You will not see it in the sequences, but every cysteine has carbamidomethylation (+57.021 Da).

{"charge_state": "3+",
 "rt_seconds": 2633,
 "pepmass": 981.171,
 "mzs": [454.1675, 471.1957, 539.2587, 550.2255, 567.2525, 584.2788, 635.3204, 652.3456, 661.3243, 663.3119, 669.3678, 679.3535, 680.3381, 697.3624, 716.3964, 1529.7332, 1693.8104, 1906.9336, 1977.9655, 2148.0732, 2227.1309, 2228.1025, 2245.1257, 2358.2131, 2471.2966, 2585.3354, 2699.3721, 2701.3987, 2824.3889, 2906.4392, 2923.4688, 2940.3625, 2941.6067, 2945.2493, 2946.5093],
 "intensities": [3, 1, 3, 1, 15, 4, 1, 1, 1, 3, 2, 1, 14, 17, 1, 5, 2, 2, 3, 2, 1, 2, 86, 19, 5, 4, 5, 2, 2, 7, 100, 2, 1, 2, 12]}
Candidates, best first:
- QNNNLIPGIATLYPHKYDIDANNQSK (prob. 90%)
PTMs: none
Formula: C129H201N37O42
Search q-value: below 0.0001
Protein: T9SS C-terminal target domain-containing protein (D1632_04235, A0A3M7LEM2)
Stretches of unproven order: Q1-N2, G8-I9, T11-Y13, P14-D20, A21-K26
Labelled peaks:
* 454.1675 = b4-NH3
* 471.1957 = b4
* 567.2525 = b5-NH3
* 584.2788 = b5
* 661.3243 = y6
* 669.3678 = a6
* 679.3535 = b6-H2O
* 680.3381 = b6-NH3
* 697.3624 = b6
* 1529.7332 = y13
* 1906.9336 = y16
* 1977.9655 = y17
* 2148.0732 = y19
* 2227.1309 = y20-H2O
* 2228.1025 = y20-NH3
* 2245.1257 = y20
* 2358.2131 = y21
* 2471.2966 = y22
* 2585.3354 = y23
* 2699.3721 = y24

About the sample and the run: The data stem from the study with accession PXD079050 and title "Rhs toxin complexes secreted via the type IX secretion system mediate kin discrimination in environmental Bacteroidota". organism=Chryseobacterium nematophagum. Sample conditions: material: culture supernatant (secreted proteins); genotype: wild type; time: overnight culture; extract: TCA precipitation. Digestion of the proteins employed trypsin. The instrument used was timsTOF HT.